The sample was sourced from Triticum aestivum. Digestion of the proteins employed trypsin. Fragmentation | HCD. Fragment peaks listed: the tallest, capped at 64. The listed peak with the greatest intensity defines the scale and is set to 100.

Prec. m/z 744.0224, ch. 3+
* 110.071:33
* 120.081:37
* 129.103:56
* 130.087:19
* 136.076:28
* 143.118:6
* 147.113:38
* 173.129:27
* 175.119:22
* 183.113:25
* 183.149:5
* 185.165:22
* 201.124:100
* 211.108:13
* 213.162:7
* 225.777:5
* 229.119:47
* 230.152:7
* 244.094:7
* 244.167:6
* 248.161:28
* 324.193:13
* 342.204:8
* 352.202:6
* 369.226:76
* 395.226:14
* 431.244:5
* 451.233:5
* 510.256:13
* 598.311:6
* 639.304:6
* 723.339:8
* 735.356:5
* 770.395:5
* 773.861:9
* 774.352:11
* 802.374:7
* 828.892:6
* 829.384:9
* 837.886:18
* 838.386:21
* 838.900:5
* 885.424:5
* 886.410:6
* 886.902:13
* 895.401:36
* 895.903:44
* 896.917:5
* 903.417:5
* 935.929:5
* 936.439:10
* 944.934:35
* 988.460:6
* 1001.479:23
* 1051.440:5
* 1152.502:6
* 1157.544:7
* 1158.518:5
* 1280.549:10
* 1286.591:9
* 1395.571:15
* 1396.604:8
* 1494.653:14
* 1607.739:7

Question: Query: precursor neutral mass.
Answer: M = (m/z − 1.00728) × 3 = 2229.045 Da.

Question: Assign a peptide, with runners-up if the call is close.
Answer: EVIVDQTGEREATYEDFTK (99%)

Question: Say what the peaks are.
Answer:
ion	m/z
y1	147.11
y2	248.16
y3	395.23
y4	510.26
y5	639.30
y6	802.37
y7	903.42
y12 2+	723.34
y13 2+	773.86
y14 2+	837.89
y15 2+	895.40
y16 2+	944.93
y17 2+	1001.48
b2	229.12
b3	342.20
y1-H2O	129.10
y1-NH3	130.09
y2-H2O	230.15
y14-H2O 2+	828.89
y14-NH3 2+	829.38
y16-H2O 2+	935.93
b2-H2O	211.11
b3-H2O	324.19
a2	201.12
internal VI-CO	185.17
internal VI	213.16
internal DQ	244.09
immonium F	120.08
immonium Y	136.08
y14 2+ iso1	838.39
y15 2+ iso1	895.90
y16-H2O 2+ iso1	936.44

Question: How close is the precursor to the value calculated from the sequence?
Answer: The error is +0.7 ppm, given a calculated m/z of 744.0219.